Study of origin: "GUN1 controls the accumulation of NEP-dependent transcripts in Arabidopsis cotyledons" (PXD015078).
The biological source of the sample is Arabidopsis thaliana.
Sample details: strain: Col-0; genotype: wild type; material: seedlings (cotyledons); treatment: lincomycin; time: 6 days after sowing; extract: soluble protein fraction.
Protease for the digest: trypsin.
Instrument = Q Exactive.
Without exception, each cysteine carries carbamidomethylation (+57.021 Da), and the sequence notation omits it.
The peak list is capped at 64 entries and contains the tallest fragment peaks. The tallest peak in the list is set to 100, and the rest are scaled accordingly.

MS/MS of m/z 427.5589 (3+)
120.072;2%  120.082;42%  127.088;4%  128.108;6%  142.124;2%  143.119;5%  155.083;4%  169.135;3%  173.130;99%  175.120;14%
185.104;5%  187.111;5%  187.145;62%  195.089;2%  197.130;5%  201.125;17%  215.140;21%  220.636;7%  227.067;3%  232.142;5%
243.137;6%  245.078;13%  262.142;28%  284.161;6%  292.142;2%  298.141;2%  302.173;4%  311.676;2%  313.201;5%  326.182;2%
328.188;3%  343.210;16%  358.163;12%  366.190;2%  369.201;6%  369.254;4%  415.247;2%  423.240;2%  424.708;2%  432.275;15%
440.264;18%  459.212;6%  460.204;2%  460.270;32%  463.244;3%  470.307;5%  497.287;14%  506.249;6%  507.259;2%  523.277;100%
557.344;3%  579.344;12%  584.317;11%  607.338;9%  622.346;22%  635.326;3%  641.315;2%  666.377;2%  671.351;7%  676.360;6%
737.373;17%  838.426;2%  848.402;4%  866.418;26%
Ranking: {"SLTLEDVPGHGR": "confident, 99%"}
PTMs: none | Calculated monoisotopic mass: 1279.6521 Da | Bond coverage: 9 of 11 | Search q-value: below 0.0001 | Order not fixed by the main ion series: S1-L2, P8-G9
Explained peaks:
120.072;2% [?]  120.082;42% [?]  127.088;4% [int(PG-CO)]  128.108;6% [?]  142.124;2% [?]  143.119;5% [?]  155.083;4% [int(PG)]  169.135;3% [int(VP-CO)]  173.130;99% [a2]  175.120;14% [y1]
185.104;5% [y3++]  187.111;5% [?]  187.145;62% [int(LT-CO)]  195.089;2% [int(GH)]  197.130;5% [int(VP)]  201.125;17% [b2]  215.140;21% [int(LT)]  220.636;7% [?]  227.067;3% [int(ED-H2O)]  232.142;5% [y2]
243.137;6% [int(LE)]  245.078;13% [int(ED)]  262.142;28% [y5++]  284.161;6% [b3-H2O]  292.142;2% [int(PGH)]  298.141;2% [?]  302.173;4% [b3]  311.676;2% [y6++]  313.201;5% [?]  326.182;2% [?]
328.188;3% [?]  343.210;16% [?]  358.163;12% [int(LED)]  366.190;2% [?]  369.201;6% [y3]  369.254;4% [?]  415.247;2% [?]  423.240;2% [?]  424.708;2% [y8-H2O++]  432.275;15% [?]
440.264;18% [?]  459.212;6% [int(TLED)]  460.204;2% [?]  460.270;32% [?]  463.244;3% [?]  470.307;5% [?]  497.287;14% [?]  506.249;6% [y5-NH3]  507.259;2% [?]  523.277;100% [y5]
557.344;3% [?]  579.344;12% [?]  584.317;11% [?]  607.338;9% [?]  622.346;22% [y6]  635.326;3% [?]  641.315;2% [b6-H2O]  666.377;2% [?]  671.351;7% [?]  676.360;6% [?]
737.373;17% [y7]  838.426;2% [?]  848.402;4% [y8-H2O]  866.418;26% [y8]